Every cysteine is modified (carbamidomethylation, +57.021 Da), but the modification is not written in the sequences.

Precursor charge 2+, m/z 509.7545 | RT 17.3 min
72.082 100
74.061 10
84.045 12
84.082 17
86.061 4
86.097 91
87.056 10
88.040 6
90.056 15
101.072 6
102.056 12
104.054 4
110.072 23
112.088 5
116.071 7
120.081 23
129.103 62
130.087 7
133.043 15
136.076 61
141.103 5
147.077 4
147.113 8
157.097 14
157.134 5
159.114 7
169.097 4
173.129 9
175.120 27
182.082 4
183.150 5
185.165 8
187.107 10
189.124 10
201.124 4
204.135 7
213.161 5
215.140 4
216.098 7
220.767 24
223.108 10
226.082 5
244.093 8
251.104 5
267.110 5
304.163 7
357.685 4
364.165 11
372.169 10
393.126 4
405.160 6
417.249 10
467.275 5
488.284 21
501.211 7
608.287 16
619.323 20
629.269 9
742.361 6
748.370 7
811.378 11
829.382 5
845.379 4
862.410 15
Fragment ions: y1 175.120, y2 304.163, y3 417.249, y4 488.284, y5 619.323, y6 748.370, y7 862.410, b2 157.097, y7-17 845.379, a2 129.103, internal NE-28 216.098, internal NE-18 226.082, internal NE 244.093, V immonium 72.082, E-18 immonium 84.045, L/I immonium 86.097, N immonium 87.056, E immonium 102.056, M immonium 104.054, R-17 immonium 112.088
Likeliest peptide: GVNEMAIER
Certainty: 99%
PTMs: none | Chemical formula: C41H71N13O15S | Precursor error: +3.1 ppm | Explained intensity: 51% | Bonds covered: 7 of 8 | Species: Toxoplasma gondii | Measured neutral mass: 1017.494 Da | Order not shown by the fragments: G1-V2

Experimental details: The sample is from Toxoplasma gondii RH. Sample conditions: strain: RH TIR1; material: tachyzoites grown in human foreskin fibroblasts; genotype: parental (RHTIR1); treatment: no auxin (IAA); time: 48 h post-infection; extract: anti-HA immunoprecipitate. The protein sample was treated with trypsin for digestion. Recorded with HCD fragmentation (instrument: Q Exactive HF).